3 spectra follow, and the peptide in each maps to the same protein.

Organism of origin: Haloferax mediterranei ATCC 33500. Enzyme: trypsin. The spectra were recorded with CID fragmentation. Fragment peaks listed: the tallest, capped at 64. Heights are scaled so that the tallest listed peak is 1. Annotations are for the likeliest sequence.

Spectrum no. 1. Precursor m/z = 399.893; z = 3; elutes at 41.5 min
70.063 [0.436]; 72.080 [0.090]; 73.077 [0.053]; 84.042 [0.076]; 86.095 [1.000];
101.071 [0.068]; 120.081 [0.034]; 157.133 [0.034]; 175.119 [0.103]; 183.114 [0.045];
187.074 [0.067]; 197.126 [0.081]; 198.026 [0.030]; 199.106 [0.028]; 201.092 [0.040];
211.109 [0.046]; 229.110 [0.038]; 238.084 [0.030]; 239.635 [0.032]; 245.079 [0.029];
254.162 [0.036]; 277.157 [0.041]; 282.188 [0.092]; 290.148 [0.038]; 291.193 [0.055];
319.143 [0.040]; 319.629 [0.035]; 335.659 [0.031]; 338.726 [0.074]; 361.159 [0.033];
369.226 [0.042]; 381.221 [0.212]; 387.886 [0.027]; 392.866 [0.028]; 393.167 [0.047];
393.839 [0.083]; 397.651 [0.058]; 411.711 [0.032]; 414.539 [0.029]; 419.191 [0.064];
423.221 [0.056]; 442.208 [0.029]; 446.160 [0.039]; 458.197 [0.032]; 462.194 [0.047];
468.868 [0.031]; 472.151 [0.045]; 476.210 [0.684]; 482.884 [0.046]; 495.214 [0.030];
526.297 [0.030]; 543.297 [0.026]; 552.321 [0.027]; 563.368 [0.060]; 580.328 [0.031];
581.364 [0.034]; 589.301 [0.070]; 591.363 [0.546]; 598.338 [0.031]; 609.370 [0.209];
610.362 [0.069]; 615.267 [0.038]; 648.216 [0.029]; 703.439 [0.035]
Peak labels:
mz,ion
86.095,imm. L/I
476.210,y4
591.363,b5-18
70.063,imm. P
381.221,b3-18
609.370,b5
175.119,y1
589.301,y5
187.074,internal-GE
419.191,y3
201.092,y3-18^2
290.148,y2
254.162,internal-RP
458.197,y4-18
526.297,y9-17^2
245.079,internal-ED
Top candidate: ELRPLIGEDR [near certain, 99%]

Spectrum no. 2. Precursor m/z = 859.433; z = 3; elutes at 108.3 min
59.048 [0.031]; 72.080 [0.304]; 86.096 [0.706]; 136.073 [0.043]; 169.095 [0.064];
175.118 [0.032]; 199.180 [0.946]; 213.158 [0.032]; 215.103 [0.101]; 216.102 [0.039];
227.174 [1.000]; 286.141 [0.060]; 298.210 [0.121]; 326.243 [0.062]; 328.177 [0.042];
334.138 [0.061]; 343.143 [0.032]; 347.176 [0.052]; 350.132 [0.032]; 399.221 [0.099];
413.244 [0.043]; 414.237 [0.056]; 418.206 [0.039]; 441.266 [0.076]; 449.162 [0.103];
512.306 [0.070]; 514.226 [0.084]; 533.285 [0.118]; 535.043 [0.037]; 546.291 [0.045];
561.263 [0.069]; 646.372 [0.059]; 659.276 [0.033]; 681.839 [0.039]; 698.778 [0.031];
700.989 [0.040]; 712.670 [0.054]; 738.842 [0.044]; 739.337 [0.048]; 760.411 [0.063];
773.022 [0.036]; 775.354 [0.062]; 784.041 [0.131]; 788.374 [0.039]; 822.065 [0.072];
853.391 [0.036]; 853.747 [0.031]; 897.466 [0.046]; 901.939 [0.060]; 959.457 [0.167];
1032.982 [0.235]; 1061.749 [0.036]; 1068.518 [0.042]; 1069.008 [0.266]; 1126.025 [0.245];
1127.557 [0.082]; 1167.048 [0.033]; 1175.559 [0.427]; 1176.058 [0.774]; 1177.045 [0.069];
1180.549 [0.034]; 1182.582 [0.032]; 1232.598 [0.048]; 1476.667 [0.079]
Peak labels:
mz,ion
227.174,b2
199.180,a2
1176.058,y20^2+i
86.096,imm. L/I
1175.559,y20^2
72.080,imm. V
1126.025,y19^2
1032.982,y17^2
959.457,y16^2
784.041,y20^3
533.285,y4
449.162,internal-DAFD
215.103,internal-VD
399.221,internal-IVDA
1127.557,y9
1476.667,y12
441.266,b4
512.306,b5
760.411,y6
326.243,b3
334.138,internal-DAF
901.939,y15^2
286.141,internal-VDA
646.372,y5
739.337,y12^2+i
897.466,y7
738.842,y12^2
136.073,imm. Y
1068.518,y18^2
788.374,y13^2
1167.048,y20-17^2
213.158,internal-IV
175.118,y1
350.132,internal-DAY
853.747,prec-17^3
Top candidate: IIVDAFDNLVDAYETHNLPNFR [near certain, 99%]

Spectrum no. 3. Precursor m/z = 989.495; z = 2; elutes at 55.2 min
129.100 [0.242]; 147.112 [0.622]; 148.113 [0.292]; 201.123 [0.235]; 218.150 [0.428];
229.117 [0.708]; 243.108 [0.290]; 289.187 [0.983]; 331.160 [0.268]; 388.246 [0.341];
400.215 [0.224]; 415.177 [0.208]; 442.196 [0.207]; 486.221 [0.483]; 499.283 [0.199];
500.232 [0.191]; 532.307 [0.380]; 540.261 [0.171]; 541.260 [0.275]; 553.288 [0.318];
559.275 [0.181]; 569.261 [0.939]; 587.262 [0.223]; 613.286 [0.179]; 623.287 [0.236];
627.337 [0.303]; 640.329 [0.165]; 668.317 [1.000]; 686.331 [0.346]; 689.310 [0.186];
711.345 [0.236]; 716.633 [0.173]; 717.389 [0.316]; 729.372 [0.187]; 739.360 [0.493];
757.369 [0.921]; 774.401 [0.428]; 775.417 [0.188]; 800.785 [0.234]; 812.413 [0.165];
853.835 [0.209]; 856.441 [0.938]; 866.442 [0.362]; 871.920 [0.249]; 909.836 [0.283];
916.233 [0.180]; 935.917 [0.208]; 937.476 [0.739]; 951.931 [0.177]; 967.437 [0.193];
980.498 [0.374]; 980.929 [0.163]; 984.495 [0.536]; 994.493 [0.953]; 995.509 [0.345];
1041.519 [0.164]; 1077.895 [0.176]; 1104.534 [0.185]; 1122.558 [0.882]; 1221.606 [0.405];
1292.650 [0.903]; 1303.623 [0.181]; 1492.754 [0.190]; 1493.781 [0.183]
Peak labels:
mz,ion
668.317,b7-18
289.187,y3
994.493,y11
569.261,b6-18
856.441,b9
757.369,b8
1292.650,y14
1122.558,y12
937.476,y10
229.117,b2
147.112,y1
984.495,b10
739.360,b8-18
486.221,b5
774.401,y9
218.150,y2
1221.606,y13
532.307,y6
980.498,prec-18^2
866.442,y19-18^2
686.331,b7
717.389,y8
243.108,internal-GNA
201.123,a2
587.262,b6
415.177,b4
1492.754,y16
729.372,a8
1104.534,y12-18
1041.519,b11
Top candidate: DIEGATVAVQGYGNAGSVAAK [near certain, 99%]

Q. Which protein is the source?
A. Glutamate dehydrogenase (gdhA1, I3R4R5).

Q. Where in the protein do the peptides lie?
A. ELRPLIGEDR (131-140), DIEGATVAVQGYGNAGSVAAK (208-228), IIVDAFDNLVDAYETHNLPNFR (374-395).

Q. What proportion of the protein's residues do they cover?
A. Together they cover 53 out of 417 residues (13%).